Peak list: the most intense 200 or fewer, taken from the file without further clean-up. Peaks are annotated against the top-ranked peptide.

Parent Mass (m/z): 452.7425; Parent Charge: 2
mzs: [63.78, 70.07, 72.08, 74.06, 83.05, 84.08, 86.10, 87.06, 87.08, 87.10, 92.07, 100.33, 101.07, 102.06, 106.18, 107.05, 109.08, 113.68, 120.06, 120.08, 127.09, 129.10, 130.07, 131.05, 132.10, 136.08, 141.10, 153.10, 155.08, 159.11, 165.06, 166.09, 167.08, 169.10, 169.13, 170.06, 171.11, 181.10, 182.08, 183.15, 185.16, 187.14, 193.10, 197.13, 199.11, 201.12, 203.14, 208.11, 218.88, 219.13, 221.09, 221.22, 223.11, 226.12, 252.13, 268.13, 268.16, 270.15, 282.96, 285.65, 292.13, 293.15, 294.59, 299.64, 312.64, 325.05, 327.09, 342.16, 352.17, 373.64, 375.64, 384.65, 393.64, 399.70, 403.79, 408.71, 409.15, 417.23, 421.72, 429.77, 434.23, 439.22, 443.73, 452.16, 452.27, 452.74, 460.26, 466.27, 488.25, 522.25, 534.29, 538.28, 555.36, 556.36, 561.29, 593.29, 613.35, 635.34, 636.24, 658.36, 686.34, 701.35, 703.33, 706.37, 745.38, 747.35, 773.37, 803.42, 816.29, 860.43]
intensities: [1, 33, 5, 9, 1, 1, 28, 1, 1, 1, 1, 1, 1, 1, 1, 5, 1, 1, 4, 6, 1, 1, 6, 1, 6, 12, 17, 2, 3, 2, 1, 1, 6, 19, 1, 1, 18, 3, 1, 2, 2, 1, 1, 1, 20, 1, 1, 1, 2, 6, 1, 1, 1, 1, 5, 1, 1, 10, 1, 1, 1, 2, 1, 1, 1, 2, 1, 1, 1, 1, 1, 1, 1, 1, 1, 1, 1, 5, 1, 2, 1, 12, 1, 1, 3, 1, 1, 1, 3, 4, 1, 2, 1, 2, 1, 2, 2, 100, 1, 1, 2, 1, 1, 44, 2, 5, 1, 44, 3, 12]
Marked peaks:
m/z 70.07: Imm-P
m/z 72.08: Imm-V
m/z 74.06: a1
m/z 102.06: Imm-E
m/z 141.10: internal PA-CO
m/z 169.10: internal PA
m/z 169.13: internal PV-CO
m/z 171.11: a2
m/z 181.10: b2-H2O
m/z 197.13: internal PV
m/z 199.11: b2
m/z 252.13: b3-H2O
m/z 268.16: internal APV
m/z 270.15: b3
m/z 342.16: y3
m/z 439.22: y4
m/z 443.73: precursor-H2O++
m/z 452.74: precursor++
m/z 466.27: b5
m/z 538.28: y5
m/z 635.34: y6
m/z 706.37: y7
m/z 803.42: y8
Leading candidate: TPAPVPPPE, 0.75; else PAPVTYGSL, 0.25
The evidence is split between these peptides.
Observed mass: 903.470 Da

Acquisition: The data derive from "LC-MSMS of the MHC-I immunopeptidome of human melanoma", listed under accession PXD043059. Sample origin: Homo sapiens. The sample: extract: MHC class I immunoprecipitated peptides. These are peptides measured without any protease digest. Source instrument: orbitrap.